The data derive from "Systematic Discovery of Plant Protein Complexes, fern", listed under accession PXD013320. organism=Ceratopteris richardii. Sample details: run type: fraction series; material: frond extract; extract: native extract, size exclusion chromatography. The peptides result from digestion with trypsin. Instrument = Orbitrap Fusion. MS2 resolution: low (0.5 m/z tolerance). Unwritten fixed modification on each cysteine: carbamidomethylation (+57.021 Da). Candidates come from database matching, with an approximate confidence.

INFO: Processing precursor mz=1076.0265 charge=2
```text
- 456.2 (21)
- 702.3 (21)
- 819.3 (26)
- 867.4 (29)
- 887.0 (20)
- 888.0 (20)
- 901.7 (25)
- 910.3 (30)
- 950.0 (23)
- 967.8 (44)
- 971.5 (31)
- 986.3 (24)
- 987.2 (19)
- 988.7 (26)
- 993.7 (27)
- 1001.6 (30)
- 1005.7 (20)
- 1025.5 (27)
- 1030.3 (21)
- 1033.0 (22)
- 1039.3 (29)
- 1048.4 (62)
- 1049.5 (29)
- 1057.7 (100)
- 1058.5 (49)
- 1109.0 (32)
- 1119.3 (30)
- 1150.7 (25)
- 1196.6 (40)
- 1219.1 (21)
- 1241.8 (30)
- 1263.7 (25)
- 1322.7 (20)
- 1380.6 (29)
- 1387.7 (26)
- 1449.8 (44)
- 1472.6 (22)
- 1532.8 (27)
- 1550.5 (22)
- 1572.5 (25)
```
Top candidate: LADAMVTWIEAWTEVNSSK
Match probability: 90%
Runners-up: n/a
Theoretical neutral mass: 2150.0354 Da
Bond coverage: 4 of 18
From protein: UDP-arabinopyranose mutase (KP509_33G002800, A0A8T2QLW3)
Protein positions: 339-357
Species: Ceratopteris richardii
Measured neutral mass: 2150.038 Da
Annotation:
- b7, 702.3
- b9, 1001.6
- y10, 1150.7
- y11, 1263.7
- b12, 1387.7
- y12, 1449.8
- y13-H2O, 1532.8